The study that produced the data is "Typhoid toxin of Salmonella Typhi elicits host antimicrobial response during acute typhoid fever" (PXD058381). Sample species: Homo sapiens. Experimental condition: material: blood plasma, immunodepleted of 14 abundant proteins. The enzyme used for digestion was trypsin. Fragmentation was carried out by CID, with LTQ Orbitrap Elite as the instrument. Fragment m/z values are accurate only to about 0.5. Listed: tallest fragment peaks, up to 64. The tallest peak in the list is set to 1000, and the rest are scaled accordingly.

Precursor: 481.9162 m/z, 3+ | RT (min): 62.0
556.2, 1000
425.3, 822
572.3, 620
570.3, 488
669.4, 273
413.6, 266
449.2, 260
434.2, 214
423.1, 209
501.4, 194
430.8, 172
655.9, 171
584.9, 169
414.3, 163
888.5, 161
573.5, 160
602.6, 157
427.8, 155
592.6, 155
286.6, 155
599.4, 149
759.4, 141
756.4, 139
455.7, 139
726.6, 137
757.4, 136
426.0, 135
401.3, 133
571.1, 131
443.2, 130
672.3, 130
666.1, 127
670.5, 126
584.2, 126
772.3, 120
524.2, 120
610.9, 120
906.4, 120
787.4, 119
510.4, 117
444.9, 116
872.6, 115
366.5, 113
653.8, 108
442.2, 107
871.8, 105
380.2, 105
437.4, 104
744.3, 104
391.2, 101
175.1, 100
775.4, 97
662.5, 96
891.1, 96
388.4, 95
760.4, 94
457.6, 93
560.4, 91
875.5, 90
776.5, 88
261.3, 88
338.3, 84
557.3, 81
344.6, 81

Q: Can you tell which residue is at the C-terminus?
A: Arginine, written R.

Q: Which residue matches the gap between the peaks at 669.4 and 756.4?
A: Gap 87.0: serine (S), residue mass 87.0.

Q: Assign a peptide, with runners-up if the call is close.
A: LKEGM(+15.99)LSIMSYR
Estimated confidence: probable
Close rivals: LKEGMLSIM(+15.99)SYR [outside chance]
These differ only in where the modification sits.

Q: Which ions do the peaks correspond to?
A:
ion	m/z
y1	175.1
y2	338.3
b7²⁺	388.4
y3	425.3
b8²⁺	444.9
b9²⁺	510.4
y4	556.2
y11²⁺	666.1
y5	669.4
y5 13C	670.5
y6	756.4
b7	775.4
b8	888.5

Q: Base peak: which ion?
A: m/z 556.2 is due to y4, that is, the last 4 residues (MSYR), charge 1+.

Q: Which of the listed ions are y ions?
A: y1, y2, y3, y4, y5, y6 and y11.

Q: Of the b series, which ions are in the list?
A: b7, b8 and b9.